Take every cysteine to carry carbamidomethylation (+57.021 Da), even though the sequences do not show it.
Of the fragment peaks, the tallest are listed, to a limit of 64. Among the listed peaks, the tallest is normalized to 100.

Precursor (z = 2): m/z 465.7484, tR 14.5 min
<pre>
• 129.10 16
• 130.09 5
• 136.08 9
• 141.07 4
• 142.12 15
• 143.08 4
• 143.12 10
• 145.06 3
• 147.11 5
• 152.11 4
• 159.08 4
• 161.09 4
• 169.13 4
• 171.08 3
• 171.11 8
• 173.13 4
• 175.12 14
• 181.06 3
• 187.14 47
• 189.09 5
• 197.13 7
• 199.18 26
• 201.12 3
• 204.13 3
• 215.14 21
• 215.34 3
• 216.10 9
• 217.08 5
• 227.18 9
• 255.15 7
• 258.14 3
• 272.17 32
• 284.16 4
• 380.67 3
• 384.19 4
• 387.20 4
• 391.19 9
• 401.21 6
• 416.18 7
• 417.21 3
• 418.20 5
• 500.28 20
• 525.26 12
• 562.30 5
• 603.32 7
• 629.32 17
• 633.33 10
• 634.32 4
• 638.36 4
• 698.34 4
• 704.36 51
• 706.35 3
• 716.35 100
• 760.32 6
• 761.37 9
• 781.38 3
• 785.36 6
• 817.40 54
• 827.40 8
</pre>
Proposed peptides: {"ITSEVEPR": "very strong"}
Modified residues: none; Precursor error: +0.5 ppm; Share of listed intensity explained: 53%; Source protein: SAC domain-containing protein (figo-1, P90770); Protein positions: 846-853; Protein's organism: Caenorhabditis elegans; Neutral mass: 929.482 Da
Peak annotations: 161.09: internal-TS-CO, 171.08: internal-TS-H2O, 175.12: y1, 187.14: a2, 189.09: internal-TS, 197.13: b2-H2O, 215.14: b2, 217.08: internal-SE, 255.15: y2-NH3, 272.17: y2, 284.16: b3-H2O, 384.19: y3-NH3, 401.21: y3, 500.28: y4, 629.32: y5, 698.34: y6-H2O, 716.35: y6, 817.40: y7

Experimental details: Species of origin: Caenorhabditis elegans. The sample: material: embryos; treatment: heat stress (26 °C); extract: GFP-Trap immunoprecipitation. enzyme=trypsin. The mass spectrometer used was Orbitrap Exploris 480, with HCD as the fragmentation method.